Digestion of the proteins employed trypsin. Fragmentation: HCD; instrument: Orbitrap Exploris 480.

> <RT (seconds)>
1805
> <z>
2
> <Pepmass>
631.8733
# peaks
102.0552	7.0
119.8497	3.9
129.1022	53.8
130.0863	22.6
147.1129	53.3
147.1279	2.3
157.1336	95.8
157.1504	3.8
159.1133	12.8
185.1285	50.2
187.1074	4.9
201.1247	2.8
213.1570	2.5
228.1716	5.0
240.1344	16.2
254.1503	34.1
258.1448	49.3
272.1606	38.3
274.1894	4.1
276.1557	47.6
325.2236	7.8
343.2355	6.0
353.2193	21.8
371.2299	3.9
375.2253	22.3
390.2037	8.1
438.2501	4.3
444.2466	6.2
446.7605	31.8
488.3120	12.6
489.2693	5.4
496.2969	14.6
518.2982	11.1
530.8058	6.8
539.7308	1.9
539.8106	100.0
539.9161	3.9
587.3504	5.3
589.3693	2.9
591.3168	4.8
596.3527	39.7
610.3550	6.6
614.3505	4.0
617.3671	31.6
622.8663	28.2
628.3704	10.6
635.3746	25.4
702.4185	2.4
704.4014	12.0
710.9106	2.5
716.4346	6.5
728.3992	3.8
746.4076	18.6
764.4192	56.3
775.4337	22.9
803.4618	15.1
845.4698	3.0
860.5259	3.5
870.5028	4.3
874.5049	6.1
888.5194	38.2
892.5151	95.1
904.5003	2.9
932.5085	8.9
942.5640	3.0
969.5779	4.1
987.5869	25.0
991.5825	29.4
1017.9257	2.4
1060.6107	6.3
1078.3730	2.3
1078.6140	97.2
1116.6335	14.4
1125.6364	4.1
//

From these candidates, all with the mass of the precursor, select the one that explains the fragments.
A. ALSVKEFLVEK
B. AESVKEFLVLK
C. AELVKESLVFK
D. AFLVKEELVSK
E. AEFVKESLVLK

Answer A: ALSVKEFLVEK. Matching the b and y ions to the spectrum gives 21 for A, 5 for B, 5 for C, 3 for D and 3 for E.

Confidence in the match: 99%
Identified fragments: 102.0552 is imm. E, 129.1022 is y1-H2O+, 130.0863 is y1-NH3+, 147.1129 is y1+, 157.1336 is a2+, 159.1133 is int. SV-CO, 185.1285 is b2+, 187.1074 is int. SV, 201.1247 is int. LS, 228.1716 is int. VK, 254.1503 is b3-H2O+, 258.1448 is y2-H2O+, 272.1606 is b3+, 276.1557 is y2+, 343.2355 is a4+, 353.2193 is b4-H2O+, 371.2299 is b4+, 375.2253 is y3+, 390.2037 is int. EFL, 438.2501 is y7-NH3++, 444.2466 is int. SVKE, 446.7605 is y7++, 488.3120 is y4+, 489.2693 is int. EFLV, 496.2969 is y8++, 518.2982 is int. KEFL, 530.8058 is y9-H2O++, 539.8106 is y9++, 587.3504 is y10-H2O++, 596.3527 is y10++, 610.3550 is b6-H2O+, 617.3671 is y5-H2O+, 622.8663 is precursor-H2O++, 628.3704 is b6+, 635.3746 is y5+, 746.4076 is y6-H2O+, 764.4192 is y6+, 775.4337 is b7+, 860.5259 is a8+, 870.5028 is b8-H2O+, 874.5049 is y7-H2O+, 888.5194 is b8+, 892.5151 is y7+, 969.5779 is b9-H2O+, 987.5869 is b9+, 991.5825 is y8+, 1060.6107 is y9-H2O+, 1078.6140 is y9+, 1116.6335 is b10+